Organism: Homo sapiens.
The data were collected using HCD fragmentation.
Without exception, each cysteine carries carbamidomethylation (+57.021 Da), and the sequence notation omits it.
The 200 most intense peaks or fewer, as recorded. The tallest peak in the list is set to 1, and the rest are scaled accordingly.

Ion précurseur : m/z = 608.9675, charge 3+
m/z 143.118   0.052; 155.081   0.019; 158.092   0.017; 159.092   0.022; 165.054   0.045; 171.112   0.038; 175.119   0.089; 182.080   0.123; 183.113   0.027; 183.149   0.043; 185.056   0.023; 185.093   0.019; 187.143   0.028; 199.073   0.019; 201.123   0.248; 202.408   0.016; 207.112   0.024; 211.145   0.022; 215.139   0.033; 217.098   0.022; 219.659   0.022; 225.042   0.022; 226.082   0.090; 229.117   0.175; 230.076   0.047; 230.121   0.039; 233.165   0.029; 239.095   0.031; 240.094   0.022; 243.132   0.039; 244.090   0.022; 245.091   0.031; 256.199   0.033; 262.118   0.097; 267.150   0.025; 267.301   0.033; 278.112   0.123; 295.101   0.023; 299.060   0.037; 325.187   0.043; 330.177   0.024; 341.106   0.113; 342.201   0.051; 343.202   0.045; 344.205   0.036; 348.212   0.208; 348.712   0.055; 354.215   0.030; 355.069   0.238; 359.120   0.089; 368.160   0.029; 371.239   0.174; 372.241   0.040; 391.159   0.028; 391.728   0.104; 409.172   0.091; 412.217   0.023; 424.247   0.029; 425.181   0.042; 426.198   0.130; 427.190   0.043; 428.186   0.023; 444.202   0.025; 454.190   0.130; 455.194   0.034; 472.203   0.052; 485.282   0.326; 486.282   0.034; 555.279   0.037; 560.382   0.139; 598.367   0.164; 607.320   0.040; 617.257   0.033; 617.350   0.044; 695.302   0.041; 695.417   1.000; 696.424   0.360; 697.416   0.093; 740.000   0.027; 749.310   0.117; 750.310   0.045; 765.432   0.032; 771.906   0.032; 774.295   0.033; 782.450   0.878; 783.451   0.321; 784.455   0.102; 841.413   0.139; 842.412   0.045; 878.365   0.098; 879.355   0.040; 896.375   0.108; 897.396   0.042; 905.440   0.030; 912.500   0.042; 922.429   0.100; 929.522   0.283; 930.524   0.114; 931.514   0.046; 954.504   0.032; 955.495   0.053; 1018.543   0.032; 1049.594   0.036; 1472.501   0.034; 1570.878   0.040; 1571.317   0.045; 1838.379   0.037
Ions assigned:
y1-NH3+: 158.092
y1+: 175.119
internal PL-CO: 183.149
internal SP: 185.093
internal DI-CO: 201.123
internal PL: 211.145
b2-H2O+: 226.082
internal DI: 229.117
internal ND: 230.076
internal DI isotope: 230.121
b2+: 244.090
internal NF: 262.118
internal YN: 278.112
internal PLN: 325.187
b3-H2O+: 341.106
y6++: 348.212
y6++ isotope: 348.712
y3-NH3+: 354.215
b3+: 359.120
y3+: 371.239
y3+ isotope: 372.241
y7++: 391.728
internal SPLN: 412.217
internal YNF: 425.181
b4-H2O+: 454.190
b4-H2O+ isotope: 455.194
b4+: 472.203
y4+: 485.282
y4+ isotope: 486.282
y5+: 598.367
b5-H2O+: 617.257
y6+: 695.417
y6+ isotope: 696.424
b6+: 749.310
b6+ isotope: 750.310
y7-NH3+: 765.432
y7+: 782.450
y7+ isotope: 783.451
y7+ 2nd isotope: 784.455
b7-H2O+: 878.365
b7-NH3+: 879.355
b7+: 896.375
y8-NH3+: 912.500
y8+: 929.522
y8+ isotope: 930.524
Best match: ENDIYNFFSPLNPVR - 99%
Modifications: none
Molecular formula: C84H121N21O25
Precursor mass error: -2.0 ppm
Cleavages seen: 11 of 14
Neutral mass: 1823.881 Da
Residues whose order the peaks leave open: E1-N2, Y5-N6, P13-V14